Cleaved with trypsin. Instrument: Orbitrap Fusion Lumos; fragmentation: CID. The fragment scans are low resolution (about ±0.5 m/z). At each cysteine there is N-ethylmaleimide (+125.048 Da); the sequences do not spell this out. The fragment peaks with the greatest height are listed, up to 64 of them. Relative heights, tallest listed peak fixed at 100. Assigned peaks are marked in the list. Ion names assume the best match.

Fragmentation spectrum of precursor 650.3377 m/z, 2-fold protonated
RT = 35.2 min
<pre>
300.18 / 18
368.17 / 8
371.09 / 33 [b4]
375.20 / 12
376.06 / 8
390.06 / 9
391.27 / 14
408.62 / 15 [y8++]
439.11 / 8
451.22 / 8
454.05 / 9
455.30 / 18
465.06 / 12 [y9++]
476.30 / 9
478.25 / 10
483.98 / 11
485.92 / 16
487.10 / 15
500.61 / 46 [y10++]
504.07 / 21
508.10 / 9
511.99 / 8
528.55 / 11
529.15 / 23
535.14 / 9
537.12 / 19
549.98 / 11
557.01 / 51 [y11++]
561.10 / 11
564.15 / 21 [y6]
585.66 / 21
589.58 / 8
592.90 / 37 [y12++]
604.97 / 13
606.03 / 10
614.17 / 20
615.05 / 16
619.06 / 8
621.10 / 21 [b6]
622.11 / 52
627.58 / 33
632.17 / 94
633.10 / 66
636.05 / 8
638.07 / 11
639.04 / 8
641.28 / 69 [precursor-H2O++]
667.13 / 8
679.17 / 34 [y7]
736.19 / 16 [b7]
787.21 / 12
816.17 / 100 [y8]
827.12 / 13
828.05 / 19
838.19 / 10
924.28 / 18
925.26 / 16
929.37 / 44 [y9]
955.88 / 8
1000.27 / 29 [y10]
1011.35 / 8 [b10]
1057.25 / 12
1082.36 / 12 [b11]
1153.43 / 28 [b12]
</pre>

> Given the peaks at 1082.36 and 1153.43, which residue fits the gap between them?
Peak-to-peak difference 71.07; matches alanine (A), residue mass 71.04.

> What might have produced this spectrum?
DAIALHDAGFAAK
Confidence: confident

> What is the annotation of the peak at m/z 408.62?
The ion y8++ accounts for m/z 408.62: the last 8 residues (HDAGFAAK), charge 2+.

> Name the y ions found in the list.
y6, y7, y8, y9, y10, y11 and y12.

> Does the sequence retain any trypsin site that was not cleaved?
It has none.

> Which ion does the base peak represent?
The peak at m/z 816.17 belongs to y8, i.e. the last 8 residues (HDAGFAAK), charge 1+.